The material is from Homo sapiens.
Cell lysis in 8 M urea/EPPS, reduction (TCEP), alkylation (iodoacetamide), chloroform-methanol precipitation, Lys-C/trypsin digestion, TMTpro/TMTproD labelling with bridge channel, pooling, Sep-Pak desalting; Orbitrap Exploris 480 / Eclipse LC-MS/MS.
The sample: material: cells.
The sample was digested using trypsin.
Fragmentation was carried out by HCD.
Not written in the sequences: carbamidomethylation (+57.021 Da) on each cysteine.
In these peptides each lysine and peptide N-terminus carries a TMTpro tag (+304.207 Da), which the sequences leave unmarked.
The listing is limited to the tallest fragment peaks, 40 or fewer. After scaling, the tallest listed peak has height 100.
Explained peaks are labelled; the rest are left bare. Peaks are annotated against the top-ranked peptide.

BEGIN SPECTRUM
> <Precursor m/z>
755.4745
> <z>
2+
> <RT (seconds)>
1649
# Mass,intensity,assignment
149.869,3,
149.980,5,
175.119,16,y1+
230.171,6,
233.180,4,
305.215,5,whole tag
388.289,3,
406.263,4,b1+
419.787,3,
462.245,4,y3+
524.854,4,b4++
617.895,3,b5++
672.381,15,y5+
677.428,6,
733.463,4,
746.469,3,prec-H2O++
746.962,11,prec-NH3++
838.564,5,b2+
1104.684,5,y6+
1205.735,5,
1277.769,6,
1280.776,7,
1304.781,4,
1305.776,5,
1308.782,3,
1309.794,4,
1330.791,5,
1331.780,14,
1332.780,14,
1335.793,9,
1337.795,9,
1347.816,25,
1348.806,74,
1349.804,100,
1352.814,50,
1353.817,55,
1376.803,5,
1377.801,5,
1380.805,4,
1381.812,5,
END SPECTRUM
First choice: TKPIWTR
P(correct): 90%
Lower-ranked matches: none
Formula: C58[13C]14H118N14[15N]4O16
Precursor error: +1.3 ppm
Cleavages seen: 5 of 6
Order not shown by the fragments: P3-I4